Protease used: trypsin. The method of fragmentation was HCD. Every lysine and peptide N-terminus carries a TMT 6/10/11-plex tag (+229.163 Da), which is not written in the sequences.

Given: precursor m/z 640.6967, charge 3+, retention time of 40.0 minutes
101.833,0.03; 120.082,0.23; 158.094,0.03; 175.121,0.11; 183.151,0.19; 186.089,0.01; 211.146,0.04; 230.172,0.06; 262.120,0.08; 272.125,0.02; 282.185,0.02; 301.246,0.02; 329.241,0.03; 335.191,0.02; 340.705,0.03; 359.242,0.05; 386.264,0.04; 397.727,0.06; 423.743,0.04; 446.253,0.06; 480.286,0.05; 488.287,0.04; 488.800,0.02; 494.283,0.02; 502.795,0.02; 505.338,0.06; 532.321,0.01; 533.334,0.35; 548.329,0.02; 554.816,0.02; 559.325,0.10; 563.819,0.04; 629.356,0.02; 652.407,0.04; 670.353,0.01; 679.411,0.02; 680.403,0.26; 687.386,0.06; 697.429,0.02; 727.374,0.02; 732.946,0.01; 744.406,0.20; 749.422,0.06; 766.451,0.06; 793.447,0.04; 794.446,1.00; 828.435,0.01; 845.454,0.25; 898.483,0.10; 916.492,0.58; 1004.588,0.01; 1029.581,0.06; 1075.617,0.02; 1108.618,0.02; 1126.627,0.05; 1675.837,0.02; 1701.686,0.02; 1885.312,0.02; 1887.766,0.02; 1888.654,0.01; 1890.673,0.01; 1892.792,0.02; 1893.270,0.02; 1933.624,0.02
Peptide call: VGFFNPIATGQAEALR - almost certain, 99%
Modifications: only the fixed ones | Theoretical neutral mass: 1919.0468 Da | Mass error: +11.2 ppm | Residues whose order the peaks leave open: A14-L15
Peaks accounted for:
y1 +R: 175.121
y3 +AL: 359.242
y4 +E: 488.287
y5 +A: 559.325
y6 +Q: 687.386
y7 +G: 744.406
y8 +T: 845.454
y9 +A: 916.492
y10 +I: 1029.581
y11 +P: 1126.627
y11^2: 563.819
b1 +V: 329.241
b2 +G: 386.264
b3 +F: 533.334
b4 +F: 680.403
b5 +N: 794.446
b7 +PI: 1004.588
b8 +A: 1075.617
y1-NH3: 158.094
y6-NH3: 670.353
y6-H2O^2: 335.191
y7-NH3: 727.374
y8-NH3: 828.435
y9-H2O: 898.483
y11-H2O: 1108.618
y11-H2O^2: 554.816
a1: 301.246
a3: 505.338
a4: 652.407
a5: 766.451
internal PI-CO: 183.151
internal GQ: 186.089
internal PI: 211.146
internal FN: 262.120
internal AEA: 272.125
internal PIA: 282.185
immonium F: 120.082
whole tag: 230.172